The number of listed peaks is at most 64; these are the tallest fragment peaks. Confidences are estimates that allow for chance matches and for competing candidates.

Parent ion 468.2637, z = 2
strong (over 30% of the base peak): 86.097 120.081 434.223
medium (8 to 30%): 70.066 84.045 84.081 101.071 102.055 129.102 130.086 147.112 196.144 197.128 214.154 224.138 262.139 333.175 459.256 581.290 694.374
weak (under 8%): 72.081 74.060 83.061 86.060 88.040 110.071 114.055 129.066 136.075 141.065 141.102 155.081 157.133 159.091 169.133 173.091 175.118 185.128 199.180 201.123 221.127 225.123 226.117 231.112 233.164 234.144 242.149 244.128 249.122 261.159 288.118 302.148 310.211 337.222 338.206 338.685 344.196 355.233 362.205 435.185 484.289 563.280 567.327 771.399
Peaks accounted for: 147.11 = y1 +K, 262.14 = y2 +D, 333.18 = y3 +A, 434.22 = y4 +T, 581.29 = y5 +F, 694.37 = y6 +L, 242.15 = b2 +QL, 355.23 = b3 +L, 129.10 = y1-H2O, 130.09 = y1-NH3, 244.13 = y2-H2O, 563.28 = y5-H2O, 338.69 = y6-H2O^2, 224.14 = b2-H2O, 225.12 = b2-NH3, 337.22 = b3-H2O, 338.21 = b3-NH3, 484.29 = b4-H2O, 771.40 = b7-H2O, 101.07 = a1, 214.15 = a2, 459.26 = parent-H2O^2, 155.08 = int. TA-H2O, 173.09 = int. TA, 221.13 = int. FT-CO, 231.11 = int. FT-H2O, 233.16 = int. LF-CO, 249.12 = int. FT, 261.16 = int. LF, 288.12 = int. TAD, 344.20 = int. LFT-H2O, 362.21 = int. LFT, 435.19 = int. FTAD, 74.06 = T immonium, 84.05 = Q-NH3 immonium, 84.08 = K-NH3 immonium, 86.10 = L/I immonium, 88.04 = D immonium, 120.08 = F immonium
Sequences that fit:
1) QLLFTADK (99%)
Elemental formula: C43H70N10O13
Theoretical neutral mass: 934.5124 Da
Error: +0.5 ppm
Intensity explained: 78%
Protein: Fructose-bisphosphate aldolase (ALDOA, A0A671VEZ0)
Protein's organism: Sparus aurata
Measured neutral mass: 934.513 Da
Residues whose order the peaks leave open: Q1-L2

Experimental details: Organism of origin: Sparus aurata. Sample conditions: material: skin mucus; treatment: hypoxia. Peptides were produced with trypsin as the protease. Spectrometer: Q Exactive.